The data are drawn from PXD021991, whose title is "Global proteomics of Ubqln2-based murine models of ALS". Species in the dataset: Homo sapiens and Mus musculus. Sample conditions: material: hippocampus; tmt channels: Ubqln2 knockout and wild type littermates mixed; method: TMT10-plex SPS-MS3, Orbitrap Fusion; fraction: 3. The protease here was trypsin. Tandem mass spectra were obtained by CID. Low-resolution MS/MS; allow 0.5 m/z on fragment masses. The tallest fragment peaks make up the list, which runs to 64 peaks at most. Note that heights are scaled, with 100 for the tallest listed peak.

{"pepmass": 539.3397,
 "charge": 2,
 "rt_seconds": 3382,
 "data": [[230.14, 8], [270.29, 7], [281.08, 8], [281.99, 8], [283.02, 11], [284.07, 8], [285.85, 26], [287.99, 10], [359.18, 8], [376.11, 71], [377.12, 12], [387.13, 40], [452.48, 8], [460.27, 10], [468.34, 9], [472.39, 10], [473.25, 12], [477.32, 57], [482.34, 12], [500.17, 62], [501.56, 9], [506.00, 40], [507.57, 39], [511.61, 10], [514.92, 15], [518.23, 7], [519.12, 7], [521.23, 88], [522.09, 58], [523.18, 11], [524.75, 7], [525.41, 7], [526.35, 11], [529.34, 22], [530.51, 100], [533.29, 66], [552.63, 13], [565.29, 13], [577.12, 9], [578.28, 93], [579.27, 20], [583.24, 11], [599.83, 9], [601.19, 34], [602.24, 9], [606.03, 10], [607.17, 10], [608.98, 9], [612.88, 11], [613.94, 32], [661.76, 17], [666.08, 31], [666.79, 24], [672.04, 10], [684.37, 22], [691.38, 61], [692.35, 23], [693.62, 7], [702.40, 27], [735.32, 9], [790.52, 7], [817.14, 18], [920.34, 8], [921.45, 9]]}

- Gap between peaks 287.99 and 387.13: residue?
  The gap is 99.14, which matches valine (V), residue mass 99.07.

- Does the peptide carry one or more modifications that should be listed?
  Yes, the peptide is modified: a TMT 6/10/11-plex tag on K8.

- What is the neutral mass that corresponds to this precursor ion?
  The calculation (m/z − 1.00728) × 2 returns 1076.665 Da.

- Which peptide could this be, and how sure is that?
  SSLVITTK[TMT6plex]
Probability: 99%

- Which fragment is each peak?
  b3-H2O at 270.29 | b3 at 287.99 | y1 at 376.11 | y1 isotope at 377.12 | b4 at 387.13 | y6++ at 452.48 | y2-NH3 at 460.27 | y2 at 477.32 | b5-H2O at 482.34 | b5 at 500.17 | precursor-H2O++ at 530.51 | y3 at 578.28 | y3 isotope at 579.27 | b6-H2O at 583.24 | b6 at 601.19 | b6 isotope at 602.24 | b7-H2O at 684.37 | y4 at 691.38 | y4 isotope at 692.35 | b7 at 702.40 | y5 at 790.52

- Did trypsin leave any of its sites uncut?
  No.